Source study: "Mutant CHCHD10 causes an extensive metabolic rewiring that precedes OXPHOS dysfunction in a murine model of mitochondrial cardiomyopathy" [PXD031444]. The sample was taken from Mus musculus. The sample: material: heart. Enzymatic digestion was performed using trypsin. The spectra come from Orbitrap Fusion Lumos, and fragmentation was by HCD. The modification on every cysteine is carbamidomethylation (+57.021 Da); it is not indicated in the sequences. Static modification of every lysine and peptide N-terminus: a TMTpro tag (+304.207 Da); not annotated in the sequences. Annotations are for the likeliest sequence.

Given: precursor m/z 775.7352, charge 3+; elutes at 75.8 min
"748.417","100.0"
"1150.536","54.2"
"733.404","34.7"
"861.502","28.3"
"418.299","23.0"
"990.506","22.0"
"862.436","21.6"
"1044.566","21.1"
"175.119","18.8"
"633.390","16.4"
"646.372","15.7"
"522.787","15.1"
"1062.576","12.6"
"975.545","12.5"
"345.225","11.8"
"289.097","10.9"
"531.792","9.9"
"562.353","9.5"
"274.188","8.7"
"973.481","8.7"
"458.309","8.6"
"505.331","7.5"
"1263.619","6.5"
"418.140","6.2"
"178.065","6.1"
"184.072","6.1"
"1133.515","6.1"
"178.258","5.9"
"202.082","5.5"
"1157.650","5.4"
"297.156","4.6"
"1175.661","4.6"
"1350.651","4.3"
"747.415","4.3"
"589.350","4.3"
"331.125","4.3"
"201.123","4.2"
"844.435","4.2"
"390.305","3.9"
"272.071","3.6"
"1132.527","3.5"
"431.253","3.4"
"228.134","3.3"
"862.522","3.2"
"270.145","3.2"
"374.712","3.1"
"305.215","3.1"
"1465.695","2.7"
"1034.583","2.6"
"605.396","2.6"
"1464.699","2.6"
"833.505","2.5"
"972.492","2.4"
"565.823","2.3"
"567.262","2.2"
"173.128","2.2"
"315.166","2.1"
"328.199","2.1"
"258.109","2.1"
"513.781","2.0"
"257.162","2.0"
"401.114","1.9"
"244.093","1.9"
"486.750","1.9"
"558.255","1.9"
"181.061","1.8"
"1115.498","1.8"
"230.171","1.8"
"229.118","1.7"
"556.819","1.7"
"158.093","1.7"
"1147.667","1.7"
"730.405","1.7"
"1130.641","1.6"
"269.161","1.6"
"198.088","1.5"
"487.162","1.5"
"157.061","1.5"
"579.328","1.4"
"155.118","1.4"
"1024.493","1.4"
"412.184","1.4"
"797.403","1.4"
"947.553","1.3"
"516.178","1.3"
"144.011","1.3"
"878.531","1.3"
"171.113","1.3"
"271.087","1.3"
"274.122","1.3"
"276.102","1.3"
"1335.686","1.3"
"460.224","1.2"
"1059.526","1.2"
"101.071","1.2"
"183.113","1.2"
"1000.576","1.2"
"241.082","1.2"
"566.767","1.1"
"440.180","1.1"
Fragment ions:
ion	m/z
y1 +R	175.119
y2 +V	274.188
y3 +A	345.225
y4 +L	458.309
y5 +M	589.350
y6 +G	646.372
y7 +S	733.404
y9 +QE	990.506
y10 +C	1150.536
y11 +I	1263.619
y12 +S	1350.651
y13 +N	1464.699
b1 +I	418.299
b2 +S	505.331
b3 +G	562.353
b4 +A	633.390
b5 +D	748.417
b6 +I	861.502
b7 +N	975.545
b8 +S	1062.576
b9 +I	1175.661
b10 +C	1335.686
y1-NH3	158.093
y2-NH3	257.162
y3-NH3	328.199
y8-H2O	844.435
y9-H2O	972.492
y9-NH3	973.481
y9-H2O 2+	486.750
y10-H2O	1132.527
y10-NH3	1133.515
y10-H2O 2+	566.767
y10-NH3 2+	567.262
b5-H2O	730.405
b8-H2O	1044.566
b9-H2O	1157.650
a1	390.305
a4	605.396
a6	833.505
a7	947.553
a8	1034.583
a9	1147.667
int AV	171.113
int SI-CO	173.128
int SI-H2O	183.113
int NS-H2O	184.072
int SI	201.123
int NS	202.082
int IN	228.134
int DI	229.118
int GAD	244.093
int QE	258.109
int IC	274.122
int SGM	276.102
int CQ	289.097
int INS-H2O	297.156
int INS	315.166
int SGAD	331.125
int CQE	418.140
immonium Q	101.071
cleaved tag	305.215
y13 isotope	1465.695
Suggested sequence: ISGADINSICQESGMLAVR
Confidence: 99%
Calculated mass: 2324.1789 Da
Mass error: +2.1 ppm
Intensity explained: 82%
Backbone bonds with an ion: 17 of 18
Protein match: 26S proteasome regulatory subunit 6B (Psmc4, P54775)
Precursor neutral mass: 2324.184 Da
Stretches of unproven order: Q11-E12